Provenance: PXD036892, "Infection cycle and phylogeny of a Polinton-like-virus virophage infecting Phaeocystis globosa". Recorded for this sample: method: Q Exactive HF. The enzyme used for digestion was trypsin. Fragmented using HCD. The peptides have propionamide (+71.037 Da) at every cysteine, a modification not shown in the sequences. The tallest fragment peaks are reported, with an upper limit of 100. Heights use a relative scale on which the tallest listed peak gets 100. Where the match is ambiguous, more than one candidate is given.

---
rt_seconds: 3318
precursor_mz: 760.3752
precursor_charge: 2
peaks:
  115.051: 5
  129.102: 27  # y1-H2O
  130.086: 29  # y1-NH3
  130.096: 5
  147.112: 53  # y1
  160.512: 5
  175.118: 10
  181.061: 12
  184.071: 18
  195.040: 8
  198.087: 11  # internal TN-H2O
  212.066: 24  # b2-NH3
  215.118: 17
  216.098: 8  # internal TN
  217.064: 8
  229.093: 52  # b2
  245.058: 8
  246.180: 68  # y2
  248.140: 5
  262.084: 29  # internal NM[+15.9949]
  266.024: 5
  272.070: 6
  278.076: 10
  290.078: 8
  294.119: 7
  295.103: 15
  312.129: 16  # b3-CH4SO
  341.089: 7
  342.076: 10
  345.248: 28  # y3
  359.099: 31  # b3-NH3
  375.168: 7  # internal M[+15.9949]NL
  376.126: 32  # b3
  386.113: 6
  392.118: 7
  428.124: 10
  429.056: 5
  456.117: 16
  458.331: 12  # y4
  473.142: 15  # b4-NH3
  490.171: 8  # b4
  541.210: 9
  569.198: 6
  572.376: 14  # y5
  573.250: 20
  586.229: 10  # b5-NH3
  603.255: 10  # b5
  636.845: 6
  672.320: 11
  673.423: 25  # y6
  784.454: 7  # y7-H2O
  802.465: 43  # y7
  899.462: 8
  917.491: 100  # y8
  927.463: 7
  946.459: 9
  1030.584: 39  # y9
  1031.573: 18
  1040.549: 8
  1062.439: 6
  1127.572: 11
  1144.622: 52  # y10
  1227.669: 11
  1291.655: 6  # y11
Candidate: NNM[+15.9949]NLDETNLVVK (almost certain)
Chemical formula: C62H106N18O24S; Calculated mass: 1518.7348 Da; Precursor error: +0.7 ppm; Share of listed intensity explained: 69%; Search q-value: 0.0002